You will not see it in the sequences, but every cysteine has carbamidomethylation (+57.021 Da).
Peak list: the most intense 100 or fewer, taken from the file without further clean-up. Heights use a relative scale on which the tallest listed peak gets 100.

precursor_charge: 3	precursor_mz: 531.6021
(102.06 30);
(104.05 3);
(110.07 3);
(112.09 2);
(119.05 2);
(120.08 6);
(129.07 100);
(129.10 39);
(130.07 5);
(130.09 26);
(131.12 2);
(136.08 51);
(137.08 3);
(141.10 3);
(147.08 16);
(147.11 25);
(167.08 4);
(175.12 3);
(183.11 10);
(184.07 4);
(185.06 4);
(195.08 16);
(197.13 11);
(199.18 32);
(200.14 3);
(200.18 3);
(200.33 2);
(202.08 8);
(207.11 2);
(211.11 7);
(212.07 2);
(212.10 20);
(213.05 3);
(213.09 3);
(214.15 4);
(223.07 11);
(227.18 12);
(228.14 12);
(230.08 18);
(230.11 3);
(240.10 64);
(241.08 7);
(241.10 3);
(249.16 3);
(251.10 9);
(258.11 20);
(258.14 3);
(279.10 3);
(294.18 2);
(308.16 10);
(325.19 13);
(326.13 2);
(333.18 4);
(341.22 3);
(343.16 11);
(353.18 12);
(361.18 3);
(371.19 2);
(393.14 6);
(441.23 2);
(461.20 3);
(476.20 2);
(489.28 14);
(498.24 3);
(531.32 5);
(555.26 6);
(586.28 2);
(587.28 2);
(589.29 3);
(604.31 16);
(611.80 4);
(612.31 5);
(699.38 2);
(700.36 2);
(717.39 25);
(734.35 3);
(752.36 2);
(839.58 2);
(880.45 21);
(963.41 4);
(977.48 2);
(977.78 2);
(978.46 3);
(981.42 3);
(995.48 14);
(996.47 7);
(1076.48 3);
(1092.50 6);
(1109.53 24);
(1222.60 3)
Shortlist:
#1 EQILNDYLDRGEK (confidence 99%)
Mass error: +0.2 ppm
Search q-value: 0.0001
From protein: Transcription termination/antitermination protein NusA (nusA, Q0K9B8)
Order not shown by the fragments: E1-Q2, G11-E12
Fragment ions: a1 (102.06); imm(R-NH3) (112.09); y1-H2O (129.10); y1-NH3 (130.09); imm(Y) (136.08); imm(Y) M+1 (137.08); y1 (147.11); internal IL-CO (199.18); internal LN-CO (200.14); internal IL-CO M+1 (200.18); internal ND-CO (202.08); internal IL (227.18); internal LN (228.14); internal ND (230.08); a2 (230.11); b2-H2O (240.10); b2-NH3 (241.08); b2-H2O M+1 (241.10); internal DY-CO (251.10); b2 (258.11); internal DY (279.10); y3 (333.18); internal ILN (341.22); internal LND (343.16); b3-H2O (353.18); b3 (371.19); internal NDY (393.14); y4 (489.28); y8 2+ (498.24); y9 2+ (555.26); y5-NH3 (587.28); y5 (604.31); y10 2+ (611.80); y6-H2O (699.38); y6-NH3 (700.36); y6 (717.39); y7 (880.45); y8-H2O (977.48); y8-NH3 (978.46); y8 (995.48); y9-NH3 (1092.50); y9 (1109.53); y10 (1222.60)

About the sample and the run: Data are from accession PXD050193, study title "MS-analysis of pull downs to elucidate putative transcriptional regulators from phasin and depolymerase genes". Source species: Cupriavidus necator H16. The sample: strain: Re2058/pCB113 (derived from H16); material: promoter pull-down eluate from crude protein extract; medium: mineral salts medium with canola oil and urea; treatment: promoter DNA pull-down. The peptides come from proteins digested with trypsin. For these measurements the instrument was Q Exactive HF. These are deconvoluted peaks, so an ion of higher charge, the precursor included, can appear at its 1+ m/z.